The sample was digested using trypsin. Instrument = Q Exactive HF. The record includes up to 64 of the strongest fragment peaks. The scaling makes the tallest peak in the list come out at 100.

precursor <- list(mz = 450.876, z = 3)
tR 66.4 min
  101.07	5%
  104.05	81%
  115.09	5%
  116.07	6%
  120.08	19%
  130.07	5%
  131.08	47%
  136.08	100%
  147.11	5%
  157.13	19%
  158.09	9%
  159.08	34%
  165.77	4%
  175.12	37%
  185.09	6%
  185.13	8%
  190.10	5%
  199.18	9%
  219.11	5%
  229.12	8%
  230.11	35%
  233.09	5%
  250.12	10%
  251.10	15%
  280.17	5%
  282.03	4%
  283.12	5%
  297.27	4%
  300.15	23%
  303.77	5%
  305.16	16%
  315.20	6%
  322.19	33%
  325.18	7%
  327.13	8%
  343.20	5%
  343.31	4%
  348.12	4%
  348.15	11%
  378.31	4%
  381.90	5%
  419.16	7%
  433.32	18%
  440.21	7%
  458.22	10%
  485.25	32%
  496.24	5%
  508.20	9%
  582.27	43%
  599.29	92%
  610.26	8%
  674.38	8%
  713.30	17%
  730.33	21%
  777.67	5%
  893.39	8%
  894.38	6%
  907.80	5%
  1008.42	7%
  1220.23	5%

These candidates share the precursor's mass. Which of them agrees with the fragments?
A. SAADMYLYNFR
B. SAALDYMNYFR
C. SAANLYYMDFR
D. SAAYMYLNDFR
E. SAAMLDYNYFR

B: SAALDYMNYFR. Count of matched b and y ions: 6 for A, 11 for B, 6 for C, 5 for D and 7 for E.

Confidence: high
Fragment matches: 104.05 is M immonium, 120.08 is F immonium, 131.08 is a2, 136.08 is Y immonium, 157.13 is internal-AL-CO, 158.09 is y1-NH3, 159.08 is b2, 175.12 is y1, 185.13 is internal-AL, 229.12 is internal-LD, 230.11 is b3, 300.15 is internal-ALD, 305.16 is y2-NH3, 315.20 is a4, 322.19 is y2, 325.18 is b4-H2O, 343.20 is b4, 440.21 is b5-H2O, 458.22 is b5, 485.25 is y3, 582.27 is y4-NH3, 599.29 is y4, 713.30 is y5-NH3, 730.33 is y5, 893.39 is y6, 1008.42 is y7